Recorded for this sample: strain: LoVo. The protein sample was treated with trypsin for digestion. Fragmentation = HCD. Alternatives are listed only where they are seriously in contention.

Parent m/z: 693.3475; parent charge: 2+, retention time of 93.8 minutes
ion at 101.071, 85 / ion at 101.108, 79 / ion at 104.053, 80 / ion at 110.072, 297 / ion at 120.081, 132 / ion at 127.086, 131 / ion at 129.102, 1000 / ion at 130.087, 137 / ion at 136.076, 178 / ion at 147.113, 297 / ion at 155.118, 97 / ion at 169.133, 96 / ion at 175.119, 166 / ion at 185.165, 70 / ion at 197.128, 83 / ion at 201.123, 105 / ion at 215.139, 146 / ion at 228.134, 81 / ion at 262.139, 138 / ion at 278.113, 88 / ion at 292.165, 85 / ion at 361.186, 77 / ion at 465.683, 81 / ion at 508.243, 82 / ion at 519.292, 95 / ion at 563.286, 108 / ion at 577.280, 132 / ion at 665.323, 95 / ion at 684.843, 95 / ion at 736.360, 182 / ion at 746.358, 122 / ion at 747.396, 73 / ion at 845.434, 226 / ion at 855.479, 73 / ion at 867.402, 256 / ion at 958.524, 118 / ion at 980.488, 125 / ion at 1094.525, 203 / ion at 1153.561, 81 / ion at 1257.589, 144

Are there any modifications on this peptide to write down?
Nope.

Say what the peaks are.
m/z 147.113: y1 +K
m/z 262.139: y2 +D
m/z 665.323: y6
m/z 736.360: y7 +A
m/z 867.402: y8 +M
m/z 980.488: y9 +I
m/z 1094.525: y10 +N
m/z 1257.589: y11 +Y
m/z 292.165: b2 +KY
m/z 519.292: b4 +NI
m/z 361.186: b6++ +MA
m/z 129.102: y1-H2O
m/z 130.087: y1-NH3
m/z 101.108: a1
m/z 228.134: int(NI)
m/z 278.113: int(YN)
m/z 104.053: imm(M)
m/z 120.081: imm(F)
m/z 136.076: imm(Y)

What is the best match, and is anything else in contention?
#1 KYNIMAFNAADK - 0.99

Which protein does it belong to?
General transcription factor IIF subunit 1 (GTF2F1, P35269), residues 25 to 36.

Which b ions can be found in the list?
b2, b4 and b6.

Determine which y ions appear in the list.
y1, y2, y6, y7, y8, y9, y10 and y11.